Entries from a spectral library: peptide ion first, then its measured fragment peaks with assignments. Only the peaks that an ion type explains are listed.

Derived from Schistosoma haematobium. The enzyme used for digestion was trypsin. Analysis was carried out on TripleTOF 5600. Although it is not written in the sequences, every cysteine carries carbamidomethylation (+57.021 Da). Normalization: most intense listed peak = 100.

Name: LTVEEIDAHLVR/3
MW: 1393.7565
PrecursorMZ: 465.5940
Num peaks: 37
86.099 57 L/I immonium
102.055 7 E immonium
110.074 17 H immonium
173.130 39 int(TV-CO)
175.121 25 y1
183.115 10 int(TV-H2O)
187.146 41 a2
197.128 24 b2-H2O
201.124 38 int(TV)
215.140 35 b2
229.119 31 int(VE)
241.085 11 int(EE-H2O)
251.150 7 int(HL)
259.093 17 int(EE)
262.671 7 y4²⁺
274.189 15 y2
296.195 15 b3-H2O
324.133 17 int(DAH)
340.151 10 int(VEE-H2O)
358.161 13 int(VEE)
387.274 36 y3
437.214 9 int(IDAH)
443.256 7 b4
459.599 7 precursor-H2O³⁺
459.923 12 precursor-NH3³⁺
476.772 17 y8²⁺
524.330 29 y4
554.287 8 b5-H2O
595.367 57 y5
710.393 6 y6
823.476 11 y7
934.516 27 y8-H2O
952.530 36 y8
1063.555 48 y9-H2O
1081.560 68 y9
1180.630 100 y10
1281.671 29 y11
Certainty: firm